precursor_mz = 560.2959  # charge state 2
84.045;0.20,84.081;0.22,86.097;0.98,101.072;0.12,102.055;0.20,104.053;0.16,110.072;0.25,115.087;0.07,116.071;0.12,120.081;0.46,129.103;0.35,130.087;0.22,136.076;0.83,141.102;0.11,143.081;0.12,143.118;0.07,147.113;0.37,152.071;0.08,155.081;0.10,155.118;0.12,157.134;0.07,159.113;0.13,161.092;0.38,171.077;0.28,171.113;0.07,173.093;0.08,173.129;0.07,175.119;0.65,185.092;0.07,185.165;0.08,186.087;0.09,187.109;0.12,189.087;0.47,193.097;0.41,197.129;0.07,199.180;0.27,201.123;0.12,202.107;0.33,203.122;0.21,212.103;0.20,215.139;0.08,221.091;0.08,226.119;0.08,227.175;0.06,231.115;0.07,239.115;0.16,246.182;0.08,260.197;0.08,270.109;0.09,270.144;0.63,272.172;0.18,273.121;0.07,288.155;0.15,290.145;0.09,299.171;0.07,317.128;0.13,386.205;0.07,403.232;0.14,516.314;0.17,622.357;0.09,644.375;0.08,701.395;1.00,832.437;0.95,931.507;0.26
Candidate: TSVMGQILDR
Estimated confidence: 0.99
Other possibilities: -
Modifications: none | Share of listed intensity explained: 57% | Bonds covered: 8 of 9 | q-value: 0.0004 | Protein match: PRA1 family protein (praf-3, H2KZJ7) | Taxon: Caenorhabditis elegans | Precursor neutral mass: 1118.577 Da | Residues whose order the peaks leave open: T1-S2
Fragment matches:
84.045;0.20 (immonium Q-NH3),84.081;0.22 (n/a),86.097;0.98 (immonium L/I),101.072;0.12 (immonium Q),102.055;0.20 (n/a),104.053;0.16 (immonium M),110.072;0.25 (n/a),115.087;0.07 (n/a),116.071;0.12 (n/a),120.081;0.46 (n/a),129.103;0.35 (n/a),130.087;0.22 (n/a),136.076;0.83 (n/a),141.102;0.11 (n/a),143.081;0.12 (n/a),143.118;0.07 (n/a),147.113;0.37 (n/a),152.071;0.08 (n/a),155.081;0.10 (n/a),155.118;0.12 (n/a),157.134;0.07 (n/a),159.113;0.13 (internal-SV-CO),161.092;0.38 (a2),171.077;0.28 (b2-H2O),171.113;0.07 (n/a),173.093;0.08 (n/a),173.129;0.07 (n/a),175.119;0.65 (y1),185.092;0.07 (n/a),185.165;0.08 (n/a),186.087;0.09 (internal-GQ),187.109;0.12 (internal-SV),189.087;0.47 (b2),193.097;0.41 (n/a),197.129;0.07 (n/a),199.180;0.27 (internal-IL-CO),201.123;0.12 (n/a),202.107;0.33 (n/a),203.122;0.21 (internal-VM-CO),212.103;0.20 (n/a),215.139;0.08 (n/a),221.091;0.08 (n/a),226.119;0.08 (n/a),227.175;0.06 (internal-IL),231.115;0.07 (internal-VM),239.115;0.16 (n/a),246.182;0.08 (n/a),260.197;0.08 (n/a),270.109;0.09 (n/a),270.144;0.63 (b3-H2O),272.172;0.18 (n/a),273.121;0.07 (y2-NH3),288.155;0.15 (b3),290.145;0.09 (y2),299.171;0.07 (internal-GQI),317.128;0.13 (internal-MGQ),386.205;0.07 (y3-NH3),403.232;0.14 (y3),516.314;0.17 (y4),622.357;0.09 (n/a),644.375;0.08 (y5),701.395;1.00 (y6),832.437;0.95 (y7),931.507;0.26 (y8)

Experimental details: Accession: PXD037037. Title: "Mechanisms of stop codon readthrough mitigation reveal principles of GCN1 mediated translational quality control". Species listed for the study: Caenorhabditis elegans and Homo sapiens. Peptides were generated by digestion with trypsin. Recorded with HCD fragmentation (instrument: Q Exactive HF).